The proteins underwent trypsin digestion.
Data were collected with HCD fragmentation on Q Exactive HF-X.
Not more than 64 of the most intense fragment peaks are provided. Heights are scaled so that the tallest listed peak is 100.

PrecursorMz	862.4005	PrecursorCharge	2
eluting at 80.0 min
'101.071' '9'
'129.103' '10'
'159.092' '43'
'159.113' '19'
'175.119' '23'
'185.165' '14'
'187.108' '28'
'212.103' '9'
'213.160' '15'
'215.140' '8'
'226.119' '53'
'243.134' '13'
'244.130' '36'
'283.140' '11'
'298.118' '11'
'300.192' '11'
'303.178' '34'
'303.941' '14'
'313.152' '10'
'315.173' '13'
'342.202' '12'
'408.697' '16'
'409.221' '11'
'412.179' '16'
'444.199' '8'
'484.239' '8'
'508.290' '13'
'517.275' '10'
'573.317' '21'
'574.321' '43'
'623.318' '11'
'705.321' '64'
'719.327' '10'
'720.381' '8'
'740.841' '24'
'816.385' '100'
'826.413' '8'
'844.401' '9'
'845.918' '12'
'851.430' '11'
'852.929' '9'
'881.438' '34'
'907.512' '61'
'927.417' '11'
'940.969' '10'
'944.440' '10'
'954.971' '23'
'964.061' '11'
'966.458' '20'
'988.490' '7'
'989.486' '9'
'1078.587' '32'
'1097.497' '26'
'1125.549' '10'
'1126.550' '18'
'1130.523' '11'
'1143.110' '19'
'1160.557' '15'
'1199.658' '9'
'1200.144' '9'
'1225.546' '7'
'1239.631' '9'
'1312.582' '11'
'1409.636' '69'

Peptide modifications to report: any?
No.

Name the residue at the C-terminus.
Arginine, symbol R.

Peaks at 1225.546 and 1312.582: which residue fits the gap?
The observed gap, 87.036, agrees with the residue mass of serine (S), 87.032.

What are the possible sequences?
GSVAPSQMDEVDVFSR (99%)

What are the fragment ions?
101.071 imm Q
175.119 y1
226.119 b3-H2O
244.130 b3
313.152 internal-PSQ
409.221 y3
508.290 y4
623.318 y5
705.321 y12++
740.841 y13++
851.430 y7
966.458 y8
1097.497 y9
1225.546 y10
1312.582 y11
1409.636 y12

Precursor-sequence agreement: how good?
The calculated m/z equals 862.4014; accordingly, the error equals -1.1 ppm.